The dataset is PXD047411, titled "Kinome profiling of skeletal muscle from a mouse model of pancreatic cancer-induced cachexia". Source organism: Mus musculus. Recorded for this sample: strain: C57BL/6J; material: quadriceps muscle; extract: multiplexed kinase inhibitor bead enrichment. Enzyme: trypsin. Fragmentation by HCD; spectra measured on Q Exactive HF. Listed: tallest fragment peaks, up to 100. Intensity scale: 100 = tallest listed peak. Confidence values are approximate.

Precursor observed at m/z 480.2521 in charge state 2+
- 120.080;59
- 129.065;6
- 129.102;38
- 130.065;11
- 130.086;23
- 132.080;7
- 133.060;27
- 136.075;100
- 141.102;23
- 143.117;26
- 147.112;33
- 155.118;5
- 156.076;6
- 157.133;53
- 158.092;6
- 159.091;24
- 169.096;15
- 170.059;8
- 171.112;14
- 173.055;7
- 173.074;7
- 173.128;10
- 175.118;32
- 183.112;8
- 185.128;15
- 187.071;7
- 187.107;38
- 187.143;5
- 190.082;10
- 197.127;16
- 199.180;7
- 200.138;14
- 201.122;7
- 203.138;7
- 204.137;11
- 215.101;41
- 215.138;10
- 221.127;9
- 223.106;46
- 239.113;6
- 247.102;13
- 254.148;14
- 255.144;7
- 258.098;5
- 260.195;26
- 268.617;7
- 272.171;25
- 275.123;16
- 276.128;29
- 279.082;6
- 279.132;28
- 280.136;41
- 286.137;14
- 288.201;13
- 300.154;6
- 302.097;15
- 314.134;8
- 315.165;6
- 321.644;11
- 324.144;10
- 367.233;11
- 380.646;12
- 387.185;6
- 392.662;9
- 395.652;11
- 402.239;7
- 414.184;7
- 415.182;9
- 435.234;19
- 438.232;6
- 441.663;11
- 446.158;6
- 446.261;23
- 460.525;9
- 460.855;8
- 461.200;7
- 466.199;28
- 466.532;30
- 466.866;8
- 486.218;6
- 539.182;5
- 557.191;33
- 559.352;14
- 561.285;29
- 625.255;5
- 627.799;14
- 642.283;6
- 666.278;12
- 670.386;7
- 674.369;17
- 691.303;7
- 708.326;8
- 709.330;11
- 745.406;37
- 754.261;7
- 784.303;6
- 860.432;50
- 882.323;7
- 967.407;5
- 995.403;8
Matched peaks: [(129.102, "y1-18"), (130.086, "y1-17"), (147.112, "y1"), (187.107, "a2"), (215.101, "b2"), (260.195, "y2"), (286.137, "b3"), (300.154, "DAL internal"), (302.097, "DGE internal"), (415.182, "DALD internal"), (446.261, "y4"), (561.285, "y5"), (674.369, "y6"), (745.406, "y7"), (860.432, "y8")]
Sequence: VDALDGEIK - 99%
Elemental formula: C41H70N10O16
Calculated monoisotopic mass: 958.4971 Da
Precursor mass error: -7.8 ppm
Share of listed intensity explained: 25%
Cleavages seen: 7 of 8
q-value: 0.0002
Protein match: Keratin, type II cytoskeletal 73 (Krt73, Q6NXH9)
Species: Mus musculus
Measured neutral mass: 958.490 Da
Order not shown by the fragments: G6-E7